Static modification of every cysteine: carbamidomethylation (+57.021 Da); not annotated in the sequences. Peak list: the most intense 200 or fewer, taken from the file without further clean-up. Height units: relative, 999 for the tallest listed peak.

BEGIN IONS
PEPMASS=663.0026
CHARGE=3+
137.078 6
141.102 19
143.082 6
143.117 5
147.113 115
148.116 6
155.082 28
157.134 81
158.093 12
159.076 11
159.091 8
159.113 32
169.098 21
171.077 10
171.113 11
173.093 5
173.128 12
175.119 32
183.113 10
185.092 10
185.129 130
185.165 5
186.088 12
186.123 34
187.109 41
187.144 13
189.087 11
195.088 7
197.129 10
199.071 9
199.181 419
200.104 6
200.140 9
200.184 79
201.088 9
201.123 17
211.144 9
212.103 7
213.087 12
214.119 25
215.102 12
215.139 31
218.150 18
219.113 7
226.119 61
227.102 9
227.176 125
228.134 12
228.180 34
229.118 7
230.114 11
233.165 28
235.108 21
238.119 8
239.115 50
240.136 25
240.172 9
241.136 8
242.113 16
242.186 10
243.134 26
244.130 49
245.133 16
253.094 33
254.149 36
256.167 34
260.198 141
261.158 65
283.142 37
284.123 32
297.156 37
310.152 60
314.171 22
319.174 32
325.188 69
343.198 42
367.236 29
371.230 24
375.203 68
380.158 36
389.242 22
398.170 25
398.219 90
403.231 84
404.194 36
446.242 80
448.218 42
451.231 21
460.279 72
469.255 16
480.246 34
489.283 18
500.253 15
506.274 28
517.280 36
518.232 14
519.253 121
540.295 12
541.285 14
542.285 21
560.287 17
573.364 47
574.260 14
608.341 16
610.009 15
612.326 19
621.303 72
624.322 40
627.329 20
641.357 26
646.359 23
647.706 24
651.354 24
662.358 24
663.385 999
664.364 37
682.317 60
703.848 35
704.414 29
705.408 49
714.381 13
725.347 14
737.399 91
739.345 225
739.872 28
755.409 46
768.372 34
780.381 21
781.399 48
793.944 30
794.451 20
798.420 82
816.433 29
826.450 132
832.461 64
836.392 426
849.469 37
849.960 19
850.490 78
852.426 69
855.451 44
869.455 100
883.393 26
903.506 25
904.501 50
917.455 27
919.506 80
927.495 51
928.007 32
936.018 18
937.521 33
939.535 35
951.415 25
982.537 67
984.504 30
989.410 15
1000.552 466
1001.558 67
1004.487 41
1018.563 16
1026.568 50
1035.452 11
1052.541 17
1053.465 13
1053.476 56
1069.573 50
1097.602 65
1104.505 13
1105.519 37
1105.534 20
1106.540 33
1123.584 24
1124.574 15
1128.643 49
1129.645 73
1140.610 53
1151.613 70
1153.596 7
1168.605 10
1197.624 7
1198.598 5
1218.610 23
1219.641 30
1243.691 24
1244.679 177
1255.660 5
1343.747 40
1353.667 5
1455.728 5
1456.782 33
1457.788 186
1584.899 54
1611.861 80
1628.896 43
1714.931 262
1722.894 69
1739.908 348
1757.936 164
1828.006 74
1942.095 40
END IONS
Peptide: FLHPEIISVDPGYAESGR (confident)
Modified residues: none
Calculated monoisotopic mass: 1985.9847 Da
Share of listed intensity explained: 16%
Observed mass: 1985.986 Da
Order not fixed by the main ion series: F1-L2, P4-E5, S16-G17
What each peak is: 158.093 -> y1-NH3 | 175.119 -> y1 | 233.165 -> a2 | 261.158 -> b2 | 319.174 -> y3 | 398.219 -> b3 | 448.218 -> y4 | 469.255 -> b8 2+ | 519.253 -> y5 | 624.322 -> b5 | 682.317 -> y6 | 737.399 -> b6 | 739.345 -> y7 | 836.392 -> y8 | 850.490 -> b7 | 919.506 -> b8-H2O | 937.521 -> b8 | 951.415 -> y9 | 1018.563 -> b9-H2O | 1151.613 -> b10

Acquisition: The sample was sourced from Enterobacter cloacae. Experimental condition: strain: ATCC 23355; material: cell lysate; extract: streptavidin enrichment of click-labelled proteins. The proteins were cleaved with trypsin. The peptides were measured on Q Exactive Plus. The software merged each recognised isotope cluster into one peak at charge 1.